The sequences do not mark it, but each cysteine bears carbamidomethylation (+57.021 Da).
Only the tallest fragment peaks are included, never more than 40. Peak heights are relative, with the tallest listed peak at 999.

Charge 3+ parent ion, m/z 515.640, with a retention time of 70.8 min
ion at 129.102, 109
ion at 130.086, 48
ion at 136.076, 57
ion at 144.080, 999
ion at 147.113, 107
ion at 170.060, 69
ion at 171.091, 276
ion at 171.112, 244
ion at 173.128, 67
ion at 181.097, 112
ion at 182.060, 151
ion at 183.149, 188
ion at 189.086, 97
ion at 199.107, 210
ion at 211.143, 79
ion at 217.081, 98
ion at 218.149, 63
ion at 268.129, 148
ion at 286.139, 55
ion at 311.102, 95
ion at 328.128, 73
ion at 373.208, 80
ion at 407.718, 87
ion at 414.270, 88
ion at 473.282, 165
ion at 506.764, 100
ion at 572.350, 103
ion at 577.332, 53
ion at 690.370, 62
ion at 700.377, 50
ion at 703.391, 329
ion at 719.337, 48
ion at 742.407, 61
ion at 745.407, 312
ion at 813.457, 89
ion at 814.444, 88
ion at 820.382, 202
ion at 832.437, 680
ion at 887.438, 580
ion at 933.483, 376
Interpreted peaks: 129.102 [y1-H2O], 130.086 [y1-NH3], 136.076 [immonium Y], 147.113 [y1], 173.128 [a2], 414.270 [y4], 577.332 [y5], 742.407 [b7]
Matches:
#1 SLGKENILIYPIGK: 90%
PTMs: none | Protein: ATP synthase gamma chain (atpG, A0A6N2U4B6) | Protein positions: 108-121 | Observed mass: 1543.898 Da | Order not fixed by the main ion series: S1-I7, P11-G13

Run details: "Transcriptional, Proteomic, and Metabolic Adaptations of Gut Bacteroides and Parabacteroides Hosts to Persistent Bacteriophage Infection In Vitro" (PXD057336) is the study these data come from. Proteins were digested with trypsin. Acquisition details: instrument Orbitrap Exploris 480, fragmentation HCD.